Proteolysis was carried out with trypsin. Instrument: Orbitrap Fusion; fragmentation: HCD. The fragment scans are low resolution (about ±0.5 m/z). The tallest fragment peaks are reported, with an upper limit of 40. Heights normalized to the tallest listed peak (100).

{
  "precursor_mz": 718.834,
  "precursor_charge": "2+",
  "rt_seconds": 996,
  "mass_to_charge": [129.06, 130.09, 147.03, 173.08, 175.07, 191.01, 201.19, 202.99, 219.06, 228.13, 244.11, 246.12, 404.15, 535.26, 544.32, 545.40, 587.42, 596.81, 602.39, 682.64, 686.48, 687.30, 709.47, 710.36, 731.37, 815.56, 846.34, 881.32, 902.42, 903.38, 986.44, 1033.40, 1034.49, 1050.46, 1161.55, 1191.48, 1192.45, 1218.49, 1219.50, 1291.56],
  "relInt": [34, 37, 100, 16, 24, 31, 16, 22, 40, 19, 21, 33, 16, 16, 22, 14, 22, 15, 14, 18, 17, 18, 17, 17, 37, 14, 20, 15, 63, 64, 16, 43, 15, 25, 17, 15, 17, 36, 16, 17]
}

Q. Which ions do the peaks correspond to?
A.
mz,ion
147.03,y1
902.42,y8
1033.40,y9
219.06,b2
731.37,y6
1218.49,y11
129.06,y1-18
246.12,y2
191.01,a2
228.13,y2-18
1161.55,y10
1219.50,y11 13C
404.15,b4
535.26,b5
1191.48,b11
1034.49,y9 13C
602.39,y5

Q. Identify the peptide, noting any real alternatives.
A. M[Oxidation]AGQMGNERVTVQ [very strong]

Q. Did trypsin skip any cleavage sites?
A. Missed after R9; count 1.